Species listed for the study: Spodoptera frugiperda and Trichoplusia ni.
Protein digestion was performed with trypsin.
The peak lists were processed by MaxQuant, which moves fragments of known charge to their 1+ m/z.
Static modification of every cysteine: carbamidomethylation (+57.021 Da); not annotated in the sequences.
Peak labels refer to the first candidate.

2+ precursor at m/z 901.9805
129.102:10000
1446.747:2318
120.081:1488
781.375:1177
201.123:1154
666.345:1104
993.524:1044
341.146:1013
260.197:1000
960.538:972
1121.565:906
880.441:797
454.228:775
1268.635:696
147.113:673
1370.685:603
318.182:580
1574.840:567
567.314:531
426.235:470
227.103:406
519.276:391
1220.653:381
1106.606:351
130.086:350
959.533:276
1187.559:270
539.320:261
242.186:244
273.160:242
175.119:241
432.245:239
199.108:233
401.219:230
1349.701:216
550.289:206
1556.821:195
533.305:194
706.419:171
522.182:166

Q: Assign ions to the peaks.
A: y1-H2O = 129.102; y13 = 1446.747; immonium F = 120.081; y7 = 781.375; a2 = 201.123; y6 = 666.345; y9 = 993.524; internal PEN = 341.146; y2 = 260.197; y8 = 880.441; internal PENI = 454.228; y1 = 147.113; y14 = 1574.840; internal PENIL = 567.314; internal PE = 227.103; y5 = 519.276; y11 = 1220.653; y10 = 1106.606; y1-NH3 = 130.086; y2-H2O = 242.186; y4 = 432.245; internal PE-CO = 199.108; y12 = 1349.701; y14-H2O = 1556.821

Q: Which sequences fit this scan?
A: DIKPENILVDFSGDLK [99%]

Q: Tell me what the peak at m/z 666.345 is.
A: Identity of m/z 666.345: y6 - the last 6 residues (FSGDLK), charge 1+.

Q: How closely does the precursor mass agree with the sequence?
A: Calculated m/z: 901.9804; error: +0.1 ppm.

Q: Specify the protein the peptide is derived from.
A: Aurora kinase (LOC118278036, A0A9R0DH09, Spodoptera frugiperda), residues 156 to 171; number of other genes with the same peptide: 1.